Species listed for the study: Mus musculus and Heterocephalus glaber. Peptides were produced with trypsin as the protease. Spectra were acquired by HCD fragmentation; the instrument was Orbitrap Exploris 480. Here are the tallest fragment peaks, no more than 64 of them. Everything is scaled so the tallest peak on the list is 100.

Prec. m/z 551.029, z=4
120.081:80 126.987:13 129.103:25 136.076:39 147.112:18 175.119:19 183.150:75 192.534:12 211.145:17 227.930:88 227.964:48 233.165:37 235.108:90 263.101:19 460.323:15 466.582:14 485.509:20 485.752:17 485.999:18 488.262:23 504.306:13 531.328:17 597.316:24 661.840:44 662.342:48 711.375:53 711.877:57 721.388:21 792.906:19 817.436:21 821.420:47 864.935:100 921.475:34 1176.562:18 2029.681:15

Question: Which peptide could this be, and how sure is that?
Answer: DFPLSGYVELRYDDEVKR
Certainty: very high

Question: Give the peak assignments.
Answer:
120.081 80 immonium F
126.987 13 none
129.103 25 none
136.076 39 immonium Y
147.112 18 none
175.119 19 y1
183.150 75 PL-CO internal
192.534 12 none
211.145 17 PL internal
227.930 88 none
227.964 48 none
233.165 37 none
235.108 90 a2
263.101 19 b2
460.323 15 none
466.582 14 none
485.509 20 none
485.752 17 none
485.999 18 none
488.262 23 none
504.306 13 none
531.328 17 y4
597.316 24 y9 2+
661.840 44 y10 2+
662.342 48 y10 2+ 13C
711.375 53 y11 2+
711.877 57 y11 2+ 13C
721.388 21 none
792.906 19 y12 2+
817.436 21 none
821.420 47 y13 2+
864.935 100 y14 2+
921.475 34 y15 2+
1176.562 18 none
2029.681 15 none